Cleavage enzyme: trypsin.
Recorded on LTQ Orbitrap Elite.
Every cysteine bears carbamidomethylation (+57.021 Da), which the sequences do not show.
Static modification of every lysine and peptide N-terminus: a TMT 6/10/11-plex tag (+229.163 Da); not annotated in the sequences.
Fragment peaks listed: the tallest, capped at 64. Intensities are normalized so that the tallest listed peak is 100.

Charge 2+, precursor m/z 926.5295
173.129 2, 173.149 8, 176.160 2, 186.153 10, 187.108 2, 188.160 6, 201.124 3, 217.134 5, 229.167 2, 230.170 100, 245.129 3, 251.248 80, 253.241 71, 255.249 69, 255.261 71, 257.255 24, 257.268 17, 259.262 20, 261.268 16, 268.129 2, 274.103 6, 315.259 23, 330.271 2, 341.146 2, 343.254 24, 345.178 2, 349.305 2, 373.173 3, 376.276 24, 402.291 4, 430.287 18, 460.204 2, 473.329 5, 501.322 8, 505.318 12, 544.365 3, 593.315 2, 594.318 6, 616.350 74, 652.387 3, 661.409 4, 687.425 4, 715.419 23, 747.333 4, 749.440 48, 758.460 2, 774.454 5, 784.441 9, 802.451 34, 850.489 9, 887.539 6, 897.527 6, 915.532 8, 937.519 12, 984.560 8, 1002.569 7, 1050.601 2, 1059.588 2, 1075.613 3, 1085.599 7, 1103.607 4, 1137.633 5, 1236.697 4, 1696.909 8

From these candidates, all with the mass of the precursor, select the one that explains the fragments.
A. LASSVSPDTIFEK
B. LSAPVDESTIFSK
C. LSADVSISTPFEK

LSADVSISTPFEK, candidate C. The b and y ions that match come to 7 for A, 4 for B and 18 for C.

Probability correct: 99%
Marked peaks: {"intact tag": 230.170, "int(SAD)": 274.103, "a1": 315.259, "b1": 343.254, "int(SADV)": 373.173, "y1": 376.276, "a2": 402.291, "b2": 430.287, "a3": 473.329, "b3": 501.322, "y2": 505.318, "b4": 616.350, "y3": 652.387, "a5": 687.425, "b5": 715.419, "y4": 749.440, "a6": 774.454, "b6-H2O": 784.441, "b6": 802.451, "y5": 850.489, "a7": 887.539, "b7-H2O": 897.527, "b7": 915.532, "y6": 937.519, "b8-H2O": 984.560, "b8": 1002.569, "y7": 1050.601, "a9": 1075.613, "b9-H2O": 1085.599, "b9": 1103.607, "y8": 1137.633, "y9": 1236.697}